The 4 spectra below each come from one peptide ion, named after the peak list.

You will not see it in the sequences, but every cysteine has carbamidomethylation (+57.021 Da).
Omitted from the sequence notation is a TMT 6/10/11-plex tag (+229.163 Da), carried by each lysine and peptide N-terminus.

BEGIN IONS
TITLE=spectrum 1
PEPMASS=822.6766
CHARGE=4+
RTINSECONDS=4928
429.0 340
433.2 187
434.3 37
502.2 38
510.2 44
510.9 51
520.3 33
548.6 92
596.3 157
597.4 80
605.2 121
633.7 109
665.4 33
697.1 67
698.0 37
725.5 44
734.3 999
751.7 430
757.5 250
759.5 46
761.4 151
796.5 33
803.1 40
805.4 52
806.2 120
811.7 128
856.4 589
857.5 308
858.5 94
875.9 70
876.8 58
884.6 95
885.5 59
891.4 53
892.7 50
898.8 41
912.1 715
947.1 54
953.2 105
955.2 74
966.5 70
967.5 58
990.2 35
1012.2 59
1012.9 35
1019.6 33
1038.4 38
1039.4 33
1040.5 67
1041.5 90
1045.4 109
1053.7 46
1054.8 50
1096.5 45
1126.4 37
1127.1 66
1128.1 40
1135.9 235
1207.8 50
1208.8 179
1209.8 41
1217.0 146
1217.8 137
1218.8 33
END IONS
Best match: VGNVEYFGLGNSPGFPLQYYPYYGK (0.90)
Neutral mass: 3286.677 Da
Order not fixed by the main ion series: V1-Y6, G8-L9, P13-F15, P16-Y19, G24-K25
Assigned peaks: 429.0 y5^2, 433.2 y2, 434.3 y2 iso1, 596.3 y3, 597.4 y3 iso1, 734.3 b12^2, 759.5 y4, 856.4 y5, 857.5 y5 iso1, 884.6 b15^2, 891.4 b6, 955.2 y14^2, 1012.2 y15^2, 1019.6 y6, 1038.4 b7, 1040.5 y16^2, 1208.8 b9, 1209.8 b9 iso1, 1217.0 b20^2

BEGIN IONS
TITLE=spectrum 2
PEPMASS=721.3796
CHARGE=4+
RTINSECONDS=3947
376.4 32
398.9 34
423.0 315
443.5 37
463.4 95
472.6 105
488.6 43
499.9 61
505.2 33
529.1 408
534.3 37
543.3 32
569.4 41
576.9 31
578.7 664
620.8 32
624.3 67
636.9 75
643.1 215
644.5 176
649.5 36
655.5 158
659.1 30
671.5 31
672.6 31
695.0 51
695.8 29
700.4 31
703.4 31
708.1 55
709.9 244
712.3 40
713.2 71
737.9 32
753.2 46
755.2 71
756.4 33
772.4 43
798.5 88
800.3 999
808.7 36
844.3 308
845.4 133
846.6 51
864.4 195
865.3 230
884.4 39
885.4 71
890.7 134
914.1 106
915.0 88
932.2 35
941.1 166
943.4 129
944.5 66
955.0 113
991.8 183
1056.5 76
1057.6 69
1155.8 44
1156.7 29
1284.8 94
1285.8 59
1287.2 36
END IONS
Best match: LLQETELVEPLTPSGAMPNQAQMR (0.90)
Neutral mass: 2881.489 Da
Order not fixed by the main ion series: L1-E6, P10-L11, P13-S14, G15-A16, P18-Q20, A21-R24
Assigned peaks: 423.0 y7^2, 505.2 y4, 529.1 b7^2, 643.1 b9^2, 644.5 y12^2, 695.0 y13^2, 798.5 b12^2, 800.3 y15^2, 844.3 y7, 845.4 y7 iso1, 864.4 y16^2, 890.7 b14^2, 914.1 y17^2, 943.4 b6, 944.5 b6 iso1, 955.0 b16^2, 1056.5 b7, 1155.8 b8, 1156.7 b8 iso1, 1284.8 b9, 1285.8 b9 iso1

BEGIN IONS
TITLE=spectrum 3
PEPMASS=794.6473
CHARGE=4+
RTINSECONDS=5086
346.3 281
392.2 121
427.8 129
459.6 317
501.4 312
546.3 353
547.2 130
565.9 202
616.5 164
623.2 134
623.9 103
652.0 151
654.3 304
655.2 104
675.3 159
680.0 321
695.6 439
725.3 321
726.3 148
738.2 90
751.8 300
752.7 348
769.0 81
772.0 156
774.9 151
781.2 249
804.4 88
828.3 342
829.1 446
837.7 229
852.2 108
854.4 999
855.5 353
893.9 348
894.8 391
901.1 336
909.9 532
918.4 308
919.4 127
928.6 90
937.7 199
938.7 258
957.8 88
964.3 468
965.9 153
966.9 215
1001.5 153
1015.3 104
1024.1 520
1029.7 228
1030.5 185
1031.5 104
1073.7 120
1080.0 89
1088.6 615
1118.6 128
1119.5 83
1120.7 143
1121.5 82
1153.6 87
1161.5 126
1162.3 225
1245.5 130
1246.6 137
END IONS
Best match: GFGYAEFEDLDSLLSALSLNEESLGNR (0.99)
Neutral mass: 3174.560 Da
Order not fixed by the main ion series: G1-Y4, E8-D9, S12-L13, S18-L19, S23-L24, G25-R27
Assigned peaks: 346.3 y3, 546.3 y5, 547.2 y5 iso1, 616.5 y11^2, 652.0 y12^2, 654.3 b4, 655.2 b4 iso1, 675.3 y6, 695.6 y13^2, 725.3 b5, 726.3 b5 iso1, 751.8 y14^2, 804.4 y7, 828.3 b13-18^2, 852.2 y16^2, 854.4 b6, 855.5 b6 iso1, 893.9 b14^2, 909.9 y17^2, 918.4 y8, 919.4 y8 iso1, 928.6 b15-18^2, 937.7 b15^2, 965.9 y18^2, 1001.5 b7, 1029.7 b17^2, 1118.6 y10, 1119.5 y10 iso1, 1120.7 b19-18^2, 1161.5 y21^2, 1245.5 b9

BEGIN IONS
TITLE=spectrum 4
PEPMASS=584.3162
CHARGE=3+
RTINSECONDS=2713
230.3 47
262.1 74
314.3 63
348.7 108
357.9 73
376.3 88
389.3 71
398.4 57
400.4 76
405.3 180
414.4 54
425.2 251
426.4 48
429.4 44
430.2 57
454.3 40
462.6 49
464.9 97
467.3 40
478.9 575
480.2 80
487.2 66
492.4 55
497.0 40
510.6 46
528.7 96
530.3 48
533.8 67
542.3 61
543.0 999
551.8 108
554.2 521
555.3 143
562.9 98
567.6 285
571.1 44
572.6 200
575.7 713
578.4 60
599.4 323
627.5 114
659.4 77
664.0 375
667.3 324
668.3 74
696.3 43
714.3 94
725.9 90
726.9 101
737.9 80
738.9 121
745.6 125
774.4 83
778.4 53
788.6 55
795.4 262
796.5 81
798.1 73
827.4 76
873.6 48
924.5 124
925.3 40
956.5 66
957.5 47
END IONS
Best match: HIFSLEQLEYSR (0.99)
Neutral mass: 1749.927 Da
Order not fixed by the main ion series: H1-I2, S11-R12
Assigned peaks: 262.1 y2, 398.4 y6^2, 425.2 y3, 426.4 y3 iso1, 478.9 b6^2, 480.2 b2, 543.0 b7^2, 554.2 y4, 555.3 y4 iso1, 562.9 y9^2, 599.4 b8^2 or a3, 627.5 b3 or y10-18^2, 664.0 b9^2, 667.3 y5, 668.3 y5 iso1, 696.3 b4-18, 714.3 b4, 745.6 b10^2, 795.4 y6, 796.5 y6 iso1, 827.4 b5, 924.5 y7, 925.3 y7 iso1, 956.5 b6, 957.5 b6 iso1

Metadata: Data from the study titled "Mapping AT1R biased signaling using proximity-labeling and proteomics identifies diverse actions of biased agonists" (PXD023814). organism=Homo sapiens. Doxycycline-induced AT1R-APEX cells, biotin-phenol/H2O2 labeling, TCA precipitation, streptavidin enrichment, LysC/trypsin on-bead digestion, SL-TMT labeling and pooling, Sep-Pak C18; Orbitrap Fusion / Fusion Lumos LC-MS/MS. Digestion was done with trypsin. Fragmentation = CID. Fragment tolerance: 0.5 m/z.